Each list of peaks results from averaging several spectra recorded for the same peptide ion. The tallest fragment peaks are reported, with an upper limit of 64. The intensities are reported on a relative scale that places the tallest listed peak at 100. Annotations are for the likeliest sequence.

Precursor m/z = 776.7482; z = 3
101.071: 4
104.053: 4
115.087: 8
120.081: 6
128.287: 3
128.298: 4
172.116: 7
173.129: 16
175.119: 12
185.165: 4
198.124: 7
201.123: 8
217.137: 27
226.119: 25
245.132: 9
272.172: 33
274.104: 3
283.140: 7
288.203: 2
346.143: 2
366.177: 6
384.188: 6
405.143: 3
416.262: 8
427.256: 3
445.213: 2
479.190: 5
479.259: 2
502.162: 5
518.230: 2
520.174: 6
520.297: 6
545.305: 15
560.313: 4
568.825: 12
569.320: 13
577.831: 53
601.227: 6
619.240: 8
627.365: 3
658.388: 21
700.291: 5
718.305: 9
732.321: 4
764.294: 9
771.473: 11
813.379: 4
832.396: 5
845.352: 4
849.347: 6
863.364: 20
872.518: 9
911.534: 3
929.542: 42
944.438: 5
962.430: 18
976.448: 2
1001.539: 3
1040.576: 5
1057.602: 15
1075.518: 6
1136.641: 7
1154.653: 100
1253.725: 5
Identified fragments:
- y1, 175.12
- y2, 288.20
- y3, 416.26
- y4, 545.31
- y5, 658.39
- y6, 771.47
- y7, 872.52
- y8, 929.54
- y9, 1057.60
- y10, 1154.65
- y10²⁺, 577.83
- y11, 1253.73
- y11²⁺, 627.37
- b2, 245.13
- b5, 518.23
- b7, 764.29
- b8, 863.36
- b9, 962.43
- b10, 1075.52
- y8-H2O, 911.53
- y9-NH3, 1040.58
- y9-H2O²⁺, 520.30
- y10-H2O, 1136.64
- y10-H2O²⁺, 568.83
- y10-NH3²⁺, 569.32
- b8-H2O, 845.35
- a2, 217.14
- IS-CO internal, 173.13
- PQ-CO internal, 198.12
- IS internal, 201.12
- PQ internal, 226.12
- SGE internal, 274.10
- PQG internal, 283.14
- MDV internal, 346.14
- PQGT internal, 384.19
- SGEM internal, 405.14
- DVVL internal, 427.26
- MDVV internal, 445.21
- immonium Q, 101.07
- immonium M, 104.05
Top candidate: MISGEMDVVLVPQGTLIEQIR (near certain)
Modifications: none | Intensity explained: 78% | Protein: Acetate CoA-transferase subunit alpha (atoD, P76458) | Residues: 88-108 | Protein's organism: Escherichia coli

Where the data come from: The sample was taken from Escherichia coli. The spectra were recorded with HCD fragmentation.